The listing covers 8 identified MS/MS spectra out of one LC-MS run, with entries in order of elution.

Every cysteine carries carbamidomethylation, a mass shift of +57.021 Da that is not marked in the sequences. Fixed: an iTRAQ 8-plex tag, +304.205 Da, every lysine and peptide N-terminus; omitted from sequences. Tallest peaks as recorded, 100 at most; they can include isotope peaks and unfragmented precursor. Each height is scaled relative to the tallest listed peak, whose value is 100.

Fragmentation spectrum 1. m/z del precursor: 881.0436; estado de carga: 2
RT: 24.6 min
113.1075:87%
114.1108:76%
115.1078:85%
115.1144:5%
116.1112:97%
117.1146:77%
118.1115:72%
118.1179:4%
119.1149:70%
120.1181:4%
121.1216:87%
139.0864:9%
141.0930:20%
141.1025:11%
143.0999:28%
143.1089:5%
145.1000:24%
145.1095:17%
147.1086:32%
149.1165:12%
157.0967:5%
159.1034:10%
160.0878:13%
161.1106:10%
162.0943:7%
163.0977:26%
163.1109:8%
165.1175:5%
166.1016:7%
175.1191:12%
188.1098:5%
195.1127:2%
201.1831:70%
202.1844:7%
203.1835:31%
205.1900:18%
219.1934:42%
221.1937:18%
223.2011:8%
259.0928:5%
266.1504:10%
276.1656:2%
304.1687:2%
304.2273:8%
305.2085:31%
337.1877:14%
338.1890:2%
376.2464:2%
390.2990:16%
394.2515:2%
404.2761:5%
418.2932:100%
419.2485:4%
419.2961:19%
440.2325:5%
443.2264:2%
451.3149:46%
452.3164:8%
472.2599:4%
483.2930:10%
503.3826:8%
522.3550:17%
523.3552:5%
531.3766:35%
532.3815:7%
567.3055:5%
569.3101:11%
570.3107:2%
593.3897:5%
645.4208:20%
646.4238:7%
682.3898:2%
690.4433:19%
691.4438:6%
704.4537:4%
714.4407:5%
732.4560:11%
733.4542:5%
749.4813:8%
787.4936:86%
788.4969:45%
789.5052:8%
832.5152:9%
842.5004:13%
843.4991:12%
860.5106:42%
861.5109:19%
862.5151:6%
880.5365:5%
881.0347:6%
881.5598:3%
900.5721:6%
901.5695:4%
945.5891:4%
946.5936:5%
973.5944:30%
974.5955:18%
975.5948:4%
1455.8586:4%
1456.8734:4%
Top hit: LINSQLPPAAK via the M+1 peak (confidence 0.99)
Formula: C66[13C]14H138N20[15N]2O21
Theoretical neutral mass: 1759.0817 Da
Protein: ATP-dependent Clp protease ATPase subunit (MAE_59550, B0JJ69)
Location: 404-414
Order not shown by the fragments: none
Fragment matches: y1+ at 451.31; y2+ at 522.36; y3+ at 593.39; y4+ at 690.44; y5+ at 787.49; y5++ at 394.25; y6+ at 900.57; b1+ at 418.29; b2+ at 531.38; b3+ at 645.42; b4+ at 732.46; b5+ at 860.51; b6+ at 973.59; b4-H2O+ at 714.44; b5-H2O+ at 842.50; a1+ at 390.30; a2+ at 503.38; a4+ at 704.45; a5+ at 832.52; internal PP at 195.11; internal PPA at 266.15; internal PPAA at 337.19; internal INSQ at 443.23; tag ion at 305.21; reporter ion at 113.11; reporter ion at 114.11; reporter ion at 115.11; reporter ion at 115.11; reporter ion at 116.11; reporter ion at 117.11; reporter ion at 118.11; reporter ion at 118.12; reporter ion at 119.11; reporter ion at 120.12; reporter ion at 121.12; internal PPAA isotope at 338.19; b1+ isotope at 419.30; y1+ isotope at 452.32; y2+ isotope at 523.36; b2+ isotope at 532.38; b3+ isotope at 646.42; y4+ isotope at 691.44; b4+ isotope at 733.45; y5+ isotope at 788.50; y5+ 2nd isotope at 789.51; b5-H2O+ isotope at 843.50; b5+ isotope at 861.51; b5+ 2nd isotope at 862.52; y6+ isotope at 901.57; b6+ isotope at 974.60; b6+ 2nd isotope at 975.59

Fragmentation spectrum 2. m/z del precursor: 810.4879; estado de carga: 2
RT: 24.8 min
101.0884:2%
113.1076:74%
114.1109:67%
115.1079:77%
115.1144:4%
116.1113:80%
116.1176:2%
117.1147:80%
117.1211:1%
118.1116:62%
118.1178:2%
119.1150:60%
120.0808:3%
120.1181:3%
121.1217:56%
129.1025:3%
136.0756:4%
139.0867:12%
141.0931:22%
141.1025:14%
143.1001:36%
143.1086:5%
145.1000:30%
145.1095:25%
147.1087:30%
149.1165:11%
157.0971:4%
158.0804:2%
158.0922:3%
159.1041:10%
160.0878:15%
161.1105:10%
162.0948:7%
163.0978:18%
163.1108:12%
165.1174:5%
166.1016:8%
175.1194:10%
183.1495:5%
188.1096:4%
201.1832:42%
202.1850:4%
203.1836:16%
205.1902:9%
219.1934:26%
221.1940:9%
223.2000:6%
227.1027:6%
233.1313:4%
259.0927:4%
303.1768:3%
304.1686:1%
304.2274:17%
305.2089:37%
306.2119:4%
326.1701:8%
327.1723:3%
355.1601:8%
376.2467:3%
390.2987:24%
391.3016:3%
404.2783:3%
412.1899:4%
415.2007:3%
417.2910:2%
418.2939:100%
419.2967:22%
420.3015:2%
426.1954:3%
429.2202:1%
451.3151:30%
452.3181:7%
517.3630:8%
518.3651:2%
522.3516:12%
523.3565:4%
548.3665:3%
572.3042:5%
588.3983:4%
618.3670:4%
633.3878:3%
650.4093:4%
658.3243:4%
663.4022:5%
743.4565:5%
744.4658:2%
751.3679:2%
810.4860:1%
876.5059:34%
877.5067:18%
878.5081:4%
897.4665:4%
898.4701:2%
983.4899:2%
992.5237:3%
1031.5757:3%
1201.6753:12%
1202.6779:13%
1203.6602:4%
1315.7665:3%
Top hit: IPIDPEQAK via the M+1 peak (confidence 0.99)
Formula: C59[13C]14H123N17[15N]2O21
Theoretical neutral mass: 1617.9551 Da
Protein: Uncharacterized protein (MAE_17370, B0JW79)
Location: 324-332
Order not shown by the fragments: P2-D4, P5-E6
Fragment matches: y1+ at 451.32; y2+ at 522.35; y3+ at 650.41; y5+ at 876.51; y8+ at 1201.68; b1+ at 418.29; b4+ at 743.46; y3-NH3+ at 633.39; a1+ at 390.30; internal PID at 326.17; internal PEQ at 355.16; internal PEQA at 426.20; tag ion at 305.21; reporter ion at 113.11; reporter ion at 114.11; reporter ion at 115.11; reporter ion at 115.11; reporter ion at 116.11; reporter ion at 116.12; reporter ion at 117.11; reporter ion at 117.12; reporter ion at 118.11; reporter ion at 118.12; reporter ion at 119.12; reporter ion at 120.12; reporter ion at 121.12; tag ion isotope at 306.21; internal PID isotope at 327.17; a1+ isotope at 391.30; b1+ isotope at 419.30; b1+ 2nd isotope at 420.30; y1+ isotope at 452.32; y2+ isotope at 523.36; b4+ isotope at 744.47; y5+ isotope at 877.51; y5+ 2nd isotope at 878.51; y8+ isotope at 1202.68

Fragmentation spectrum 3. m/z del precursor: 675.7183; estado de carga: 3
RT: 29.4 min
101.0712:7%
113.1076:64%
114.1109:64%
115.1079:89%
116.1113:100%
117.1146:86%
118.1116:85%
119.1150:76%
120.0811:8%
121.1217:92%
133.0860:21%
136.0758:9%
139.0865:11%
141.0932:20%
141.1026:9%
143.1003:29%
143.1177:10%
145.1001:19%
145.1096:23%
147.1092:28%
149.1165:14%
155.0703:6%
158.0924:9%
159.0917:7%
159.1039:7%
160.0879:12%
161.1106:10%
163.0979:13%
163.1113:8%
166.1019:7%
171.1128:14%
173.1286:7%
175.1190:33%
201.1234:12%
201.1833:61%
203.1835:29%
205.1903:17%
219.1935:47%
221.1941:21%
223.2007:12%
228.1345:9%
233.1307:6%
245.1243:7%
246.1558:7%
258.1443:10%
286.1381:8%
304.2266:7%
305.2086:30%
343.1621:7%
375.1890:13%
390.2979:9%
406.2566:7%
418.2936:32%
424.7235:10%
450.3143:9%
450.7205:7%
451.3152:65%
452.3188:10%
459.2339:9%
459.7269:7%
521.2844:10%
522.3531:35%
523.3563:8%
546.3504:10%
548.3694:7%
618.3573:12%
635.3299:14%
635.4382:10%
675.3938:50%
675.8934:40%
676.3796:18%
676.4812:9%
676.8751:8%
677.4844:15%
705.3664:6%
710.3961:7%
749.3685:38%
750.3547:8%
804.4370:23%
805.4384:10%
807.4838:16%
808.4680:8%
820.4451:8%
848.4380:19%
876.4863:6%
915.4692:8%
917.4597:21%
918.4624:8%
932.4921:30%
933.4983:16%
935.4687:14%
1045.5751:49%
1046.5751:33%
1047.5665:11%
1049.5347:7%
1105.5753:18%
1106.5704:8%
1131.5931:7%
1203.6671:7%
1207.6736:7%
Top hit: TN[+0.9840]NNVSLGLGDLAK (confidence 0.95)
Formula: C73[13C]14H149N23[15N]2O29
Theoretical neutral mass: 2024.1363 Da
Protein: Photosystem II extrinsic protein V (psbV, B0JSW0)
Location: 74-87
Order not shown by the fragments: L7-G8, G10-D11
Fragment matches: y1+ at 451.32; y2+ at 522.35; y3+ at 635.44; y5+ at 807.48; b1+ at 406.26; b2+ at 521.28; b3+ at 635.33; b4+ at 749.37; b5+ at 848.44; b6+ at 935.47; b8+ at 1105.58; b6-H2O+ at 917.46; a5+ at 820.45; internal GLG at 228.13; internal SLG at 258.14; internal LGD at 286.14; internal GLGD at 343.16; tag ion at 305.21; reporter ion at 113.11; reporter ion at 114.11; reporter ion at 115.11; reporter ion at 116.11; reporter ion at 117.11; reporter ion at 118.11; reporter ion at 119.12; reporter ion at 121.12; y1+ isotope at 452.32; y2+ isotope at 523.36; b6-H2O+ isotope at 918.46; b8+ isotope at 1106.57

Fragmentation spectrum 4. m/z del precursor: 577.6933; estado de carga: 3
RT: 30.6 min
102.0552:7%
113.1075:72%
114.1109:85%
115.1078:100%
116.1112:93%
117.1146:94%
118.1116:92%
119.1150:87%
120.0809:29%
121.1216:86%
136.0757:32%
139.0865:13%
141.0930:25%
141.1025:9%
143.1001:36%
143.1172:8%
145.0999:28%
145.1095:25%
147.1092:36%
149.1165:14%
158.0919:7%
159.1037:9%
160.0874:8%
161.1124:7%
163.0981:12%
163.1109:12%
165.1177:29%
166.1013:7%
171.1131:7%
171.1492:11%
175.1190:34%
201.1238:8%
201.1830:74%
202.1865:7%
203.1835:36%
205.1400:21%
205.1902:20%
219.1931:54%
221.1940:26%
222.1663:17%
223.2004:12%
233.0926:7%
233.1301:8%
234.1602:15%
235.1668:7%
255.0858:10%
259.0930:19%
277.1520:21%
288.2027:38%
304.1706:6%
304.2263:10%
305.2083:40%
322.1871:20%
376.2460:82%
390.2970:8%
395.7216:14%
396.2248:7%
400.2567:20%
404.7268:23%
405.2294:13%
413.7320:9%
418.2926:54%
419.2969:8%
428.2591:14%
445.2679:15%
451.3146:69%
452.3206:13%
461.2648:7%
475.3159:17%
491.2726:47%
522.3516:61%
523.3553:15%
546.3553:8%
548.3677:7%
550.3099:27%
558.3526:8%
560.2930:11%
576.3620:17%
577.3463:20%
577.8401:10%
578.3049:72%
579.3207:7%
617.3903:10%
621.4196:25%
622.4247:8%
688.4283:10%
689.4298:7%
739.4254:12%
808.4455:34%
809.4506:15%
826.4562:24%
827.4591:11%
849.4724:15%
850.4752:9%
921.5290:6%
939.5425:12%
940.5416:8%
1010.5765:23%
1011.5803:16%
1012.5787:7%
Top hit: IGTYSLAVVAK via the M+1 peak (confidence 0.99)
Formula: C66[13C]14H136N18[15N]2O21
Theoretical neutral mass: 1729.0599 Da
Protein: Methylthioribose-1-phosphate isomerase (mtnA, B0JPT8)
Location: 259-269
Order not shown by the fragments: T3-Y4
Fragment matches: y1+ at 451.31; y2+ at 522.35; y3+ at 621.42; b1+ at 418.29; b2+ at 475.32; b4+ at 739.43; b5+ at 826.46; b6+ at 939.54; b7+ at 1010.58; b3-H2O+ at 558.35; b5-H2O+ at 808.45; b6-H2O+ at 921.53; a1+ at 390.30; a3+ at 548.37; immonium Y at 136.08; tag ion at 305.21; reporter ion at 113.11; reporter ion at 114.11; reporter ion at 115.11; reporter ion at 116.11; reporter ion at 117.11; reporter ion at 118.11; reporter ion at 119.12; reporter ion at 121.12; b1+ isotope at 419.30; y1+ isotope at 452.32; y2+ isotope at 523.36; y3+ isotope at 622.42; b5-H2O+ isotope at 809.45; b5+ isotope at 827.46; b6+ isotope at 940.54; b7+ isotope at 1011.58; b7+ 2nd isotope at 1012.58

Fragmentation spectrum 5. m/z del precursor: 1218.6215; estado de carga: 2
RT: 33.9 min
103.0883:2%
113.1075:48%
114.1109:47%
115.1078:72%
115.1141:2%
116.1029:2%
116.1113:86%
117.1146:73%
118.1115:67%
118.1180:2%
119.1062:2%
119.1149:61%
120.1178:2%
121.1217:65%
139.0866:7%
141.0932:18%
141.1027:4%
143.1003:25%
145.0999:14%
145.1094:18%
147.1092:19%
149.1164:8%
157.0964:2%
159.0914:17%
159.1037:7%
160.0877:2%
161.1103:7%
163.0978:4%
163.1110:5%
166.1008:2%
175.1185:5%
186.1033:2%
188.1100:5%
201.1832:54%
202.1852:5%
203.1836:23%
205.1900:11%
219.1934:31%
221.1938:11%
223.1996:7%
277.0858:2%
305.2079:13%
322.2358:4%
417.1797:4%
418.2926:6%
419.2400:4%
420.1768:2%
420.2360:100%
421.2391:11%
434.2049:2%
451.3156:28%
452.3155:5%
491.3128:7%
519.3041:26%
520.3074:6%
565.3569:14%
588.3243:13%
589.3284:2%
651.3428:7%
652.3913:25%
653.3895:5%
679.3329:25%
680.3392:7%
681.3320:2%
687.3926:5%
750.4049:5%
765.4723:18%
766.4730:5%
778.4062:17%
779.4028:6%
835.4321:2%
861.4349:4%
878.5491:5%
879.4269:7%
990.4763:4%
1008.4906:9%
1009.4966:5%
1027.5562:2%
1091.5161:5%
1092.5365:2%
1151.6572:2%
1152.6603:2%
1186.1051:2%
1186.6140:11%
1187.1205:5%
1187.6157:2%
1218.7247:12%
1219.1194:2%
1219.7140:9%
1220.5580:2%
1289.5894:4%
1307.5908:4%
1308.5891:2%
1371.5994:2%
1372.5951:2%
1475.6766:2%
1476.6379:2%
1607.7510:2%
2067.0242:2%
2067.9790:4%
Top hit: DVCVTEM[+15.9949]ESWILSNK via the M+1 peak (confidence 0.99)
Formula: C91[13C]14H171N25[15N]2O34S2
Theoretical neutral mass: 2434.2334 Da
Protein: Isocitrate dehydrogenase [NADP] (icd, B0JL76)
Location: 265-279
Order not shown by the fragments: T5-E6, M7-E8
Fragment matches: y1+ at 451.32; y2+ at 565.36; y3+ at 652.39; y4+ at 765.47; y5+ at 878.55; y7+ at 1151.66; b1+ at 420.24; b2+ at 519.30; b3+ at 679.33; b4+ at 778.41; b6+ at 1008.49; b9+ at 1371.60; b5-H2O+ at 861.43; b6-H2O+ at 990.48; a2+ at 491.31; a3+ at 651.34; a4+ at 750.40; internal EM[+15.9949] at 277.09; immonium W at 159.09; tag ion at 305.21; reporter ion at 113.11; reporter ion at 114.11; reporter ion at 115.11; reporter ion at 115.11; reporter ion at 116.10; reporter ion at 116.11; reporter ion at 117.11; reporter ion at 118.11; reporter ion at 118.12; reporter ion at 119.11; reporter ion at 119.11; reporter ion at 120.12; reporter ion at 121.12; b1+ isotope at 421.24; y1+ isotope at 452.32; b2+ isotope at 520.31; y3+ isotope at 653.39; b3+ isotope at 680.34; y4+ isotope at 766.47; b4+ isotope at 779.40; b6+ isotope at 1009.50; y7+ isotope at 1152.66; b9+ isotope at 1372.60

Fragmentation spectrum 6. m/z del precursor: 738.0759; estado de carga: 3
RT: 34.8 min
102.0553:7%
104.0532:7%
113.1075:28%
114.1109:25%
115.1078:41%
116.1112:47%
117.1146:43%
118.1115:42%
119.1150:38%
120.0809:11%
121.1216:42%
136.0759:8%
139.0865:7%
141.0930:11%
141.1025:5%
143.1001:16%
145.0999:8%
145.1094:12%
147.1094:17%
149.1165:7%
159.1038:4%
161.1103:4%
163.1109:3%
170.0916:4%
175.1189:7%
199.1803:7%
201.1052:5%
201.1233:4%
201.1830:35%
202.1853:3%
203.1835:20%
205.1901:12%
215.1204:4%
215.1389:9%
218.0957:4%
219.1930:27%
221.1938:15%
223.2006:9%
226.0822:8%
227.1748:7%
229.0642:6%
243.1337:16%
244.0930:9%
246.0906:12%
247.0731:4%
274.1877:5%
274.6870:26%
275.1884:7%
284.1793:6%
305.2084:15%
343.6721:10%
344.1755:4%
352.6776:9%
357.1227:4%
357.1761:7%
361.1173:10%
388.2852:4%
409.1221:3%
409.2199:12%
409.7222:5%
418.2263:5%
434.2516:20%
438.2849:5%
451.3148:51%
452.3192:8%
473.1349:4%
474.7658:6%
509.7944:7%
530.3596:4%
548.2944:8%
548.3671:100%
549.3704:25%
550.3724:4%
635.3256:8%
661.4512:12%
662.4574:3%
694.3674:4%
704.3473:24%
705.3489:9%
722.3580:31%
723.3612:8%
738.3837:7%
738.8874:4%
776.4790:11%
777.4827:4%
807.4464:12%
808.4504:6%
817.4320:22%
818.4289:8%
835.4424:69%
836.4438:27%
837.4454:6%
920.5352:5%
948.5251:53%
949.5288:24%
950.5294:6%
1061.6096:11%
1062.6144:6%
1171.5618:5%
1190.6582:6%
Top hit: ENSSLILENMDLPK via the M+1 peak (confidence 0.98)
Formula: C82[13C]14H163N23[15N]2O31S
Theoretical neutral mass: 2210.2078 Da
Protein: Protein nucleotidyltransferase YdiU (ydiU, B0JII3)
Location: 391-404
Order not shown by the fragments: N9-M10
Fragment matches: y1+ at 451.31; y2+ at 548.37; y2++ at 274.69; y3+ at 661.45; y4+ at 776.48; b1+ at 434.25; b2+ at 548.29; b3+ at 635.33; b4+ at 722.36; b5+ at 835.44; b6+ at 948.53; b7+ at 1061.61; b8+ at 1190.66; y2-H2O+ at 530.36; b4-H2O+ at 704.35; b5-H2O+ at 817.43; a4+ at 694.37; a5+ at 807.45; a6+ at 920.54; internal LI-CO at 199.18; internal SL at 201.12; internal LE-CO at 215.14; internal NM-CO at 218.10; internal EN-H2O at 226.08; internal LI at 227.17; internal LE at 243.13; internal EN at 244.09; internal NM at 246.09; internal MD at 247.07; internal LEN at 357.18; internal NMD at 361.12; immonium E at 102.06; immonium M at 104.05; tag ion at 305.21; reporter ion at 113.11; reporter ion at 114.11; reporter ion at 115.11; reporter ion at 116.11; reporter ion at 117.11; reporter ion at 118.11; reporter ion at 119.12; reporter ion at 121.12; y2++ isotope at 275.19; y1+ isotope at 452.32; y2+ isotope at 549.37; y2+ 2nd isotope at 550.37; y3+ isotope at 662.46; b4-H2O+ isotope at 705.35; b4+ isotope at 723.36; y4+ isotope at 777.48; a5+ isotope at 808.45; b5-H2O+ isotope at 818.43; b5+ isotope at 836.44; b5+ 2nd isotope at 837.45; b6+ isotope at 949.53; b6+ 2nd isotope at 950.53; b7+ isotope at 1062.61

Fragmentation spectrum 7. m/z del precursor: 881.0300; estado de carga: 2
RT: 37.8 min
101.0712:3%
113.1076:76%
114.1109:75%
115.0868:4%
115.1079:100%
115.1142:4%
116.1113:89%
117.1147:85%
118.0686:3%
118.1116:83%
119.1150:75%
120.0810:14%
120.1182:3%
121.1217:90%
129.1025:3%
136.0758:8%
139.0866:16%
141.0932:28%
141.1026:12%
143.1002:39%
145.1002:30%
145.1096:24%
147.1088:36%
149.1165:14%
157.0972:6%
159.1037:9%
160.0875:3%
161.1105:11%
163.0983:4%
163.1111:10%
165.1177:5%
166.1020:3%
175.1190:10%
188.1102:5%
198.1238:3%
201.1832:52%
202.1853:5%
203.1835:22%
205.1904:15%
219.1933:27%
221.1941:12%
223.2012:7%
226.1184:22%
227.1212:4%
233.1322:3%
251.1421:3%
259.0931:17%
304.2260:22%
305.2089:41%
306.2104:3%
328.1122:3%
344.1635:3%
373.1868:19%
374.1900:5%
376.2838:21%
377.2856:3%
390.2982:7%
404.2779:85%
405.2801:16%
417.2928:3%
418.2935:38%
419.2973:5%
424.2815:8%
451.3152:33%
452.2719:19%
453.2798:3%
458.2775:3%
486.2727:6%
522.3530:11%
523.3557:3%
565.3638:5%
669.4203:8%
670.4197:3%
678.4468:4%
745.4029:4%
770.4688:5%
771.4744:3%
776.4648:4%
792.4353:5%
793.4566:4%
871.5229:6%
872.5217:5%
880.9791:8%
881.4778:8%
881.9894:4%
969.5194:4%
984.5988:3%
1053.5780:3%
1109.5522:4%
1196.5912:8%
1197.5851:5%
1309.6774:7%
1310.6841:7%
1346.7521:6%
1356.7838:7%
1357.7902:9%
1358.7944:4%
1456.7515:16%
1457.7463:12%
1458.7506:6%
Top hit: VPQFITTFAK via the M+1 peak (confidence 0.99)
Formula: C70[13C]14H134N18[15N]2O20
Theoretical neutral mass: 1759.0494 Da
Protein: Phycobiliprotein ApcE (apcE, B0JW16)
Location: 435-444
Order not shown by the fragments: P2-F4
Fragment matches: y1+ at 451.32; y2+ at 522.35; y3+ at 669.42; y4+ at 770.47; y5+ at 871.52; y6+ at 984.60; y9+ at 1356.78; b1+ at 404.28; b4+ at 776.46; a1+ at 376.28; immonium Q at 101.07; tag ion at 305.21; reporter ion at 113.11; reporter ion at 114.11; reporter ion at 115.11; reporter ion at 115.11; reporter ion at 116.11; reporter ion at 117.11; reporter ion at 118.11; reporter ion at 119.12; reporter ion at 120.12; reporter ion at 121.12; tag ion isotope at 306.21; a1+ isotope at 377.29; b1+ isotope at 405.28; y2+ isotope at 523.36; y3+ isotope at 670.42; y4+ isotope at 771.47; y5+ isotope at 872.52; y9+ isotope at 1357.79; y9+ 2nd isotope at 1358.79

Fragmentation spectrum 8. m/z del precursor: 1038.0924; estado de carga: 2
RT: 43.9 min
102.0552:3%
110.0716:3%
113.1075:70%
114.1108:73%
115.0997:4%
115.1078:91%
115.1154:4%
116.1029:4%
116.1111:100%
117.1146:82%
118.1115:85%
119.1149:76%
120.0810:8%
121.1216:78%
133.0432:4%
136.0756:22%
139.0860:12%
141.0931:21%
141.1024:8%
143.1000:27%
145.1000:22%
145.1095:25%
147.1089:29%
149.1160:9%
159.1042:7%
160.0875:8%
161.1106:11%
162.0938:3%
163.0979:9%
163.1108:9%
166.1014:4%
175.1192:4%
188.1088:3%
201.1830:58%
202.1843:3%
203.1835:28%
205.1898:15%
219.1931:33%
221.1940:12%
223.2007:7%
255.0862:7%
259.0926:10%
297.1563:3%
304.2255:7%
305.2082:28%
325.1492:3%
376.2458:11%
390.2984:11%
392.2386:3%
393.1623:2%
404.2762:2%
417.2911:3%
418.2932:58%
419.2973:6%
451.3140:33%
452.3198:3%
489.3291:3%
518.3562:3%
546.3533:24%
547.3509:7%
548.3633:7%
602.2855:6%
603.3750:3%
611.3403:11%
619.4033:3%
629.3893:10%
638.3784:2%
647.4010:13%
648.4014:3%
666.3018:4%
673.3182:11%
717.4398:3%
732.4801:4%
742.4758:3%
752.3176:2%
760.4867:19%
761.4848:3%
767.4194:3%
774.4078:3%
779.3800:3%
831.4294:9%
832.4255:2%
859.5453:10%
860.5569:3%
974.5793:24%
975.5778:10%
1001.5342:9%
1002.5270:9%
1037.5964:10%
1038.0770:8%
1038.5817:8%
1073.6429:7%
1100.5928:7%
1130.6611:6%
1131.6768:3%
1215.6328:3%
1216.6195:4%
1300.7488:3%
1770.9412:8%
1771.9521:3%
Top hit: LQTLVDVGLGYCK via the M+1 peak (confidence 0.99)
Formula: C79[13C]14H156N22[15N]2O26S
Theoretical neutral mass: 2073.1754 Da
Protein: UvrABC system protein A (uvrA, B0JMD4)
Location: 816-828
Order not shown by the fragments: none
Fragment matches: y1+ at 451.31; y2+ at 611.34; y3+ at 774.41; y4+ at 831.43; y6+ at 1001.53; y7+ at 1100.59; y8+ at 1215.63; b1+ at 418.29; b2+ at 546.35; b3+ at 647.40; b4+ at 760.49; b5+ at 859.55; b6+ at 974.58; b7+ at 1073.64; b8+ at 1130.66; b10+ at 1300.75; b3-H2O+ at 629.39; b4-H2O+ at 742.48; a1+ at 390.30; a2+ at 518.36; a3+ at 619.40; immonium C(cam) at 133.04; immonium Y at 136.08; tag ion at 305.21; reporter ion at 113.11; reporter ion at 114.11; reporter ion at 115.11; reporter ion at 115.12; reporter ion at 116.10; reporter ion at 116.11; reporter ion at 117.11; reporter ion at 118.11; reporter ion at 119.11; reporter ion at 121.12; b1+ isotope at 419.30; y1+ isotope at 452.32; b3+ isotope at 648.40; b4+ isotope at 761.48; y4+ isotope at 832.43; b6+ isotope at 975.58

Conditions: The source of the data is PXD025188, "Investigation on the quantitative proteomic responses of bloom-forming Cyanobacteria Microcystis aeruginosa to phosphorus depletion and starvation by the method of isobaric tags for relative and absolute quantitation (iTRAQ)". In terms of species, the sample is from Microcystis aeruginosa. The digestion used trypsin. Which instrument and fragmentation? Q Exactive HF and HCD.